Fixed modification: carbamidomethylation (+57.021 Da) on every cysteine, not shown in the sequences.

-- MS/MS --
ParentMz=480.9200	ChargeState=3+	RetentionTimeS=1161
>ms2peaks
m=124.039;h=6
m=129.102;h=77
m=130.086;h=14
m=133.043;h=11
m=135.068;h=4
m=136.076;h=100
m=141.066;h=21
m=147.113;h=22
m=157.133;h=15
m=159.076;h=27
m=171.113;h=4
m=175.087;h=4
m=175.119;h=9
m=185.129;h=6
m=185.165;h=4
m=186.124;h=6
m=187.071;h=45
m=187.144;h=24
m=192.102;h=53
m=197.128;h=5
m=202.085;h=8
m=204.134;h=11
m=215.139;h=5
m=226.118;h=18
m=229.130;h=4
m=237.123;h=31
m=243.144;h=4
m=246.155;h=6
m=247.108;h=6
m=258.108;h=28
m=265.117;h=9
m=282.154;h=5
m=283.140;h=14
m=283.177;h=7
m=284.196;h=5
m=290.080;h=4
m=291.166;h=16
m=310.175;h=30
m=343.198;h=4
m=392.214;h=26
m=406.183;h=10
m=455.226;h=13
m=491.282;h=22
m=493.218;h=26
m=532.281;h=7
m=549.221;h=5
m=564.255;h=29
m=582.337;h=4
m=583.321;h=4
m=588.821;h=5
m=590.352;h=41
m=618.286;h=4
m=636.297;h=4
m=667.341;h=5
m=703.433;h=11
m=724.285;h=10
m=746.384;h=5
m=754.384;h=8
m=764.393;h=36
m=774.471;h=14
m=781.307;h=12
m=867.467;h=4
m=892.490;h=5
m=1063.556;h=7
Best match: YTIGNKPGKGDYK - secure
Mods: none | Monoisotopic mass: 1439.7409 Da | Error: -1.9 ppm | Share of listed intensity explained: 39% | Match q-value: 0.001 | Order taken from the database: Y1-T2, G4-N5, G8-D11
Annotated peaks:
147.113 y1
310.175 y2
667.341 y6
764.393 y7
892.490 y8
1063.556 y10
532.281 y10^2
588.821 y11^2
265.117 b2
129.102 y1-H2O
130.086 y1-NH3
746.384 y7-H2O
247.108 b2-H2O
237.123 a2
243.144 int. GKG
283.177 int. KPG
455.226 int. PGKGD
618.286 int. PGKGDY
136.076 immonium Y
Probable co-eluting peptide: GEAIVVTSGK [z=2] - b2 187.071, y2 204.134, b3 258.108, y3 291.166, y4 392.214, y5 491.282, y6 590.352, y7 703.433, y8 774.471

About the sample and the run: Proteolytic enzyme: trypsin. Mass spectrometer: Q Exactive. Fragmentation method: HCD.